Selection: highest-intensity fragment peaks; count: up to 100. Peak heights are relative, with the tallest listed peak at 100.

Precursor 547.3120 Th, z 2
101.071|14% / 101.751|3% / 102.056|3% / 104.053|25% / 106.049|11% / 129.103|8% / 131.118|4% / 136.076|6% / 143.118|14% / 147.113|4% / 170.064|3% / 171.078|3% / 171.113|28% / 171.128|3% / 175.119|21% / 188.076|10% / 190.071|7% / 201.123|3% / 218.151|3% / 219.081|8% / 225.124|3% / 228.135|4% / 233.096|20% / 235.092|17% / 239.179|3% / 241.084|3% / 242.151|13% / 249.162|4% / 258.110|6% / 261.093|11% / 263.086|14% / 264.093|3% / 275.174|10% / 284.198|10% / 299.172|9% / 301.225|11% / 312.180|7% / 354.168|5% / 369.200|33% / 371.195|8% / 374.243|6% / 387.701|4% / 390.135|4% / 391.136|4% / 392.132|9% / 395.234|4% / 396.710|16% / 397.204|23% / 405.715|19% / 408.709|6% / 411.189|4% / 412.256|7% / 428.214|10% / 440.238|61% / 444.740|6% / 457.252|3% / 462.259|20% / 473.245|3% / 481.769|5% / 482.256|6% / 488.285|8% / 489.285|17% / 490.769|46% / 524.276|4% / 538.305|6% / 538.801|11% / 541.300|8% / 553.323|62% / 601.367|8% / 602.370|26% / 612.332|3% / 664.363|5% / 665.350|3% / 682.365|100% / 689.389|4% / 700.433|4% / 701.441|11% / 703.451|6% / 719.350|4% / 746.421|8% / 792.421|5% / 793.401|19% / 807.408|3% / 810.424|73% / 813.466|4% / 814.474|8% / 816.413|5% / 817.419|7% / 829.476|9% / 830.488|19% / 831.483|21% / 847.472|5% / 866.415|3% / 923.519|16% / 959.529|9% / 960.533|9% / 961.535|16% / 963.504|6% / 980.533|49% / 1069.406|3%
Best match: IGLQELAGHR (prob. 0.99)
PTMs: none
Chemical formula: C47H80N16O14
Precursor error: +5.0 ppm
Explained intensity: 59%
Bond coverage: 9 of 9
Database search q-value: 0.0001
Protein: Formylmethanofuran dehydrogenase, subunit E (SAMN02745219_02682, A0A1M6JRN0)
Protein positions: 31-40
Residues the ladder does not order: none
Marked peaks:
175.119,y(1) +R
312.180,y(2) +H
369.200,y(3) +G
440.238,y(4) +A
553.323,y(5) +L
682.365,y(6) +E
810.424,y(7) +Q
405.715,y(7)++
462.259,y(8)++ +L
980.533,y(9) +G
490.769,y(9)++
171.113,b(2) +IG
284.198,b(3) +L
412.256,b(4) +Q
541.300,b(5) +E
792.421,y(7)-H2O
793.401,y(7)-NH3
396.710,y(7)-H2O++
397.204,y(7)-NH3++
963.504,y(9)-NH3
482.256,y(9)-NH3++
395.234,b(4)-NH3
524.276,b(5)-NH3
143.118,a(2)
538.305,p-H2O++
538.801,p-NH3++
242.151,internal LQ
258.110,internal QE
299.172,internal GLQ
371.195,internal LQE
428.214,internal GLQE
101.071,immonium Q
102.056,immonium E

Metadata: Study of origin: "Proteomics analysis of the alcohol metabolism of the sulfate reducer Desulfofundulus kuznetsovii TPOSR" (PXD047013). The sample was obtained from Desulfofundulus sp. TPOSR. Recorded for this sample: strain: TPOSR (DSM 110707); genome: GCF_011393055.1; material: cells; treatment: lactate (20 mM) as electron donor; time: mid-exponential phase. Proteins were proteolysed with trypsin. Setup: Orbitrap Exploris 480, HCD.